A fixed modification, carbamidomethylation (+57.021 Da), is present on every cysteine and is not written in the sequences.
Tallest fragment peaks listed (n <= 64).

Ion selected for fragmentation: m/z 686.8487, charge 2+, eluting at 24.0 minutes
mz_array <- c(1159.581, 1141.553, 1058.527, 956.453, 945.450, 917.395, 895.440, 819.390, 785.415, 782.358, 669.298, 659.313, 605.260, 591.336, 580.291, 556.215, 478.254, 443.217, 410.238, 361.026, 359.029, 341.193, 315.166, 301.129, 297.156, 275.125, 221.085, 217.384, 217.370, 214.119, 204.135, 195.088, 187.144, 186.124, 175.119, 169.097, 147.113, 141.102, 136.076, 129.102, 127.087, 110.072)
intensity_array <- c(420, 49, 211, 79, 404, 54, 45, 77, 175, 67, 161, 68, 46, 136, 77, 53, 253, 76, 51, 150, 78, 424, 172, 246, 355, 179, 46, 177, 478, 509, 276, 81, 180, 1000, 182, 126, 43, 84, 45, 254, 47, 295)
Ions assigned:
147.113: y1
204.135: y2
341.193: y3
478.254: y4
591.336: y5
785.415: y7
945.450: y8
1058.527: y9
1159.581: y10
580.291: y10^2
214.119: b2
315.166: b3
782.358: b7
895.440: b8
129.102: y1-H2O
1141.553: y10-H2O
297.156: b3-H2O
410.238: b4-H2O
186.124: a2
195.088: int(GH)
275.125: int(HH)
110.072: imm(H)
Ranking: {"NVTLCGHLHHGK": "99%"}
Modifications: only the fixed ones
Chemical formula: C58H93N21O16S
Matched intensity: 69%
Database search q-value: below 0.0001
Measured neutral mass: 1371.683 Da

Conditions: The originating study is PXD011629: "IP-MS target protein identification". Recorded for this sample: material: SDS-PAGE gel band of immunoprecipitate; treatment: immunoprecipitation with monoclonal antibody; extract: antibody pull-down, in-gel digest. Proteins were cut into peptides with trypsin. Which fragmentation method? HCD.